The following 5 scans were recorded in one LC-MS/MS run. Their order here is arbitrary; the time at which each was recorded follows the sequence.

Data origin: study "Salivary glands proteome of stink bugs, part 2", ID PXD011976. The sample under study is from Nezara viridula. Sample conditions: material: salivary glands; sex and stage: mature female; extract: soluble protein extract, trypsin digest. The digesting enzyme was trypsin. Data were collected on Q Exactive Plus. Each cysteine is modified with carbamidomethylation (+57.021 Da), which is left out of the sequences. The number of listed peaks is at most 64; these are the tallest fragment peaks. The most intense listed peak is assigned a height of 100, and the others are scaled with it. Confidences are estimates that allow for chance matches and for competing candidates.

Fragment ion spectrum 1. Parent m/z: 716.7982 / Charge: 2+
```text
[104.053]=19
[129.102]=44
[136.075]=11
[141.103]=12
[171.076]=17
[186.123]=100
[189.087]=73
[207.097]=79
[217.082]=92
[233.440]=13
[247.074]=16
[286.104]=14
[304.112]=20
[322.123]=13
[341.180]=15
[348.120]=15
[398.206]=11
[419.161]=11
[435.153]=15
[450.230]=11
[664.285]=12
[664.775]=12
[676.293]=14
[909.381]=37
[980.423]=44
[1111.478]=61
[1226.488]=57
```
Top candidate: GKYTDENTAMDTS
Confidence: firm
Fragment ions:
ion	m/z
y2	207.10
y3	322.12
b2	186.12
b4	450.23
b8	909.38
b9	980.42
b10	1111.48
b11	1226.49
b12^2	664.29
y2-18	189.09
y3-18	304.11
y4-18	435.15
b6-18	676.29
internal-TD	217.08
internal-MD	247.07
internal-MDT	348.12
immonium M	104.05
immonium Y	136.08
RT (min): 15.2

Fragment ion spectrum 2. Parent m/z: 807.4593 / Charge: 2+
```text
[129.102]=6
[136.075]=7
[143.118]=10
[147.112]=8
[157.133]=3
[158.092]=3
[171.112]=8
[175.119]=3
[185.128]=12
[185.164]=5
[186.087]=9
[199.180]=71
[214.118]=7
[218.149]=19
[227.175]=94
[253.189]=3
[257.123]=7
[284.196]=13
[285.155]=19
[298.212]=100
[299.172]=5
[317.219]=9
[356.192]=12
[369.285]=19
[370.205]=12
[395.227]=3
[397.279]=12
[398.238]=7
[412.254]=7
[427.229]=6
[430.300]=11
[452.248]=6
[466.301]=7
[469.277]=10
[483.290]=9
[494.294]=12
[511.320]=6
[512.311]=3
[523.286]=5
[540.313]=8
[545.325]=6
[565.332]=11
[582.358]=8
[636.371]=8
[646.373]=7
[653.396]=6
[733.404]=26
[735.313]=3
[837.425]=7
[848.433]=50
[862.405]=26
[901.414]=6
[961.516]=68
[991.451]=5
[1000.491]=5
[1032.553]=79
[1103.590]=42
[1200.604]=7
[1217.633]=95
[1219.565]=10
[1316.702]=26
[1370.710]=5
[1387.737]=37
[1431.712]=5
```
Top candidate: ILAVNAALDSTDLVAK
Confidence: firm
Fragment ions:
ion	m/z
y1	147.11
y2	218.15
y3	317.22
y4	430.30
y5	545.33
y6	646.37
y7	733.40
y8	848.43
y9	961.52
y10	1032.55
y11	1103.59
y12	1217.63
y13	1316.70
y14	1387.74
b2	227.18
b3	298.21
b4	397.28
b5	511.32
b6	582.36
b7	653.40
y1-18	129.10
y12-17	1200.60
y14-17	1370.71
b5-17	494.29
b6-17	565.33
b7-17	636.37
a2	199.18
a4	369.29
internal-AV-28	143.12
internal-NA-28	158.09
internal-AV	171.11
internal-NA	186.09
internal-VN	214.12
internal-NAA	257.12
internal-LAV	284.20
internal-AVN	285.16
internal-AVNA	356.19
internal-NAAL	370.21
internal-LAVN	398.24
Likely co-fragmented peptide: AILVDLEPGTMDSVR (2+, m/z 808.42): y1 175.12, b2 185.13, y8 862.41, y9 991.45, y11 1219.57, y13 1431.71
RT (min): 42.5

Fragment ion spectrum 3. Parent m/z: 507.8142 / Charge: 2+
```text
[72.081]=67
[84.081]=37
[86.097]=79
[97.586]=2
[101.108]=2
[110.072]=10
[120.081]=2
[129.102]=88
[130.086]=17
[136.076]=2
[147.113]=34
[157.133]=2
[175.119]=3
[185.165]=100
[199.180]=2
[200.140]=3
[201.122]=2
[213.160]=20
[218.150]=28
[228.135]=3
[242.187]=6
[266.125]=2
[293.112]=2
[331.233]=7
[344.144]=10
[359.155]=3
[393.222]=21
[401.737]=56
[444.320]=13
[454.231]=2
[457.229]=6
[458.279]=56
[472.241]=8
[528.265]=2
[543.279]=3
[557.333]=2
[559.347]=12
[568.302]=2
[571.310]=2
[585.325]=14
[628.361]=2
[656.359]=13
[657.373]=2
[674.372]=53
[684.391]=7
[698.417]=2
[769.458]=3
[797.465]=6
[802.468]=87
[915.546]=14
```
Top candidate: VLKDDLLAK
Confidence: firm
Fragment ions:
ion	m/z
y1	147.11
y2	218.15
y3	331.23
y4	444.32
y5	559.35
y6	674.37
y7	802.47
y7^2	401.74
y8	915.55
y8^2	458.28
b2	213.16
b5	571.31
b6	684.39
y1-18	129.10
y1-17	130.09
y2-18	200.14
y2-17	201.12
y6-18	656.36
y7-17^2	393.22
a2	185.17
internal-LK	242.19
internal-DDL	344.14
internal-KDD	359.16
internal-DDLL	457.23
internal-LKDD	472.24
immonium V	72.08
immonium K-17	84.08
immonium L/I	86.10
immonium K	101.11
RT (min): 21.7

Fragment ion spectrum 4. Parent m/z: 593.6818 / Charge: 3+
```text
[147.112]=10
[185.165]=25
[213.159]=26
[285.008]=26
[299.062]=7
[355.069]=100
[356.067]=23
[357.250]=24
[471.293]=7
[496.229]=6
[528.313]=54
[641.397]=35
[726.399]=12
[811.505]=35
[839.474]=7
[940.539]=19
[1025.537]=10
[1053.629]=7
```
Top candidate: VLEPSSILEGLIGNPIK
Confidence: firm
Fragment ions:
ion	m/z
y1	147.11
y3	357.25
y4	471.29
y5	528.31
y6	641.40
y8	811.51
y9	940.54
y10	1053.63
b2	213.16
b7	726.40
b8	839.47
b10	1025.54
a2	185.17
RT (min): 61.4

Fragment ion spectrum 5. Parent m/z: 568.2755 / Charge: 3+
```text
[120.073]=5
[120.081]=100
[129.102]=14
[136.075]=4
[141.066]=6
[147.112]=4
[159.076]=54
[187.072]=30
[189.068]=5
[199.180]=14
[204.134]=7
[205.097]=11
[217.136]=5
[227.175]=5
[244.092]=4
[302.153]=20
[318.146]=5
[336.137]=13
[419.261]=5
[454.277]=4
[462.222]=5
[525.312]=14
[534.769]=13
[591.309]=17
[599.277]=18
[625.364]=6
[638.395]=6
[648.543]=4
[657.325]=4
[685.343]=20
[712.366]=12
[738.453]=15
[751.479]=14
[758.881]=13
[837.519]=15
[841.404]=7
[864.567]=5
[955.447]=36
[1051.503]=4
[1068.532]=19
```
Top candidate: DAFGMLLNELHEEGK
Confidence: firm
Fragment ions:
ion	m/z
y1	147.11
y2	204.13
y4	462.22
y5	599.28
y6	712.37
y7	841.40
y8	955.45
y9	1068.53
y9^2	534.77
y10^2	591.31
y12^2	685.34
y13^2	758.88
b2	187.07
y1-18	129.10
y9-17	1051.50
a2	159.08
internal-GM	189.07
internal-LL-28	199.18
internal-FG	205.10
internal-LL	227.18
internal-NE	244.09
internal-GML	302.15
internal-FGM	336.14
immonium F	120.08
Likely co-fragmented peptide: ASLKPGAIVILLAGLHK (3+, m/z 567.70): y4 454.28, y5 525.31, b7 625.36, y6 638.40, b8 738.45, y7 751.48, b9 837.52, y8 864.57
RT (min): 51.4